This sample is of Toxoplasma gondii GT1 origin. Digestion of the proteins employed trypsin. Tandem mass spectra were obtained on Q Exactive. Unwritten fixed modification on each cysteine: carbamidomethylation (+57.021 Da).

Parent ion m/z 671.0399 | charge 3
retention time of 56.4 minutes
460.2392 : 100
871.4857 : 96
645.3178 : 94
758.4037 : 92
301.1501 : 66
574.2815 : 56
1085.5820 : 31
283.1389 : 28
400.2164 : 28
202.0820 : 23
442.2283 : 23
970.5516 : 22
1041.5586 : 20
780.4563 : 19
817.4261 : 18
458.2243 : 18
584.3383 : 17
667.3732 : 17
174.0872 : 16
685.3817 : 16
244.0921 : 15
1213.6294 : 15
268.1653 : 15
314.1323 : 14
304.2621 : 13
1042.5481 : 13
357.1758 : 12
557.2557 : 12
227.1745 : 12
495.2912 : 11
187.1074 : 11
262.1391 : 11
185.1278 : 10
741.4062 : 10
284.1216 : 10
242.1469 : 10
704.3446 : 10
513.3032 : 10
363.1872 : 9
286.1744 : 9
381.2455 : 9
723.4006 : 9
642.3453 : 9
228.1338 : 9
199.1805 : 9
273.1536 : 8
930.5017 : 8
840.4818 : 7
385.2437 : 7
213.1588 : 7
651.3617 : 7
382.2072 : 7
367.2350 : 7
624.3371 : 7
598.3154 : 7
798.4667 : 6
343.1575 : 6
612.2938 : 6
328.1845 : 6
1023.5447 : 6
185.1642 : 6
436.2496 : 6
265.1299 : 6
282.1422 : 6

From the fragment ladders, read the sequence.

The neutral mass is 2010.098 Da for the 3+ precursor at m/z 671.0399.

y-ion series, C-terminus onward, starting at 19.018 (water plus a proton):
y2 262.1391: +243.1213 = tentatively D + K, or R + S, order unknown
y3 363.1872: +101.0481 = T
y4 460.2392: +97.0520 = P
y5 574.2815: +114.0423 = N
y6 645.3178: +71.0363 = A
y7 758.4037: +113.0859 = L/I
y8 871.4857: +113.0820 = L/I
y9 970.5516: +99.0659 = V
y10 1085.5820: +115.0304 = D
y11 1213.6294: +128.0474 = Q
End of the y ladder to MH+: 797.48 = residues left unassigned

b ladder (N-terminus first), start = proton (1.007):
b2 202.0820: +201.0747 = tentatively N + S, order unknown
b3 301.1501: +99.0681 = V
b4 400.2164: +99.0663 = V
b5 513.3032: +113.0868 = L/I
b6 584.3383: +71.0351 = A
b7 685.3817: +101.0434 = T
b8 798.4667: +113.0850 = L/I
b10 1041.5586: +243.0919 = tentatively D + Q, or E + N, or G + W, order unknown

Together the steps give (201.0747 Da)VVLATLQDVLLANPT(243.1213 Da), with each open stretch written as its mass. Leu and Ile weigh the same, so both are written L.

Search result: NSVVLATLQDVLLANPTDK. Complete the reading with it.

- NS: calculated 201.075, observed 201.0747
- DK: calculated 243.122, observed 243.1213
The whole peptide comes to 2010.100 Da, against 2010.098 measured.

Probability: 99%
Identified fragments: 460.2392: y4+, 871.4857: y8+, 645.3178: y6+, 758.4037: y7+, 301.1501: b3+, 574.2815: y5+, 1085.5820: y10+, 283.1389: b3-H2O+, 400.2164: b4+, 202.0820: b2+, 442.2283: y4-H2O+, 970.5516: y9+, 1041.5586: b10+, 780.4563: b8-H2O+, 458.2243: TLQD internal, 584.3383: b6+, 667.3732: b7-H2O+, 174.0872: a2+, 685.3817: b7+, 244.0921: QD internal, 1213.6294: y11+, 268.1653: SVV-H2O internal, 314.1323: PTD internal, 357.1758: LQD internal, 557.2557: y5-NH3+, 227.1745: LL internal, 495.2912: b5-H2O+, 187.1074: SV internal, 262.1391: y2+, 185.1278: LA internal, 284.1216: b3-NH3+, 242.1469: LQ internal, 513.3032: b5+, 363.1872: y3+, 286.1744: SVV internal, 199.1805: LL-CO internal, 273.1536: a3+, 385.2437: VLAT internal, 213.1588: VL internal, 382.2072: b4-H2O+, 598.3154: y11-H2O++, 798.4667: b8+, 343.1575: QDV internal, 328.1845: DVL internal, 1023.5447: b10-H2O+, 185.1642: VL-CO internal, 436.2496: y8++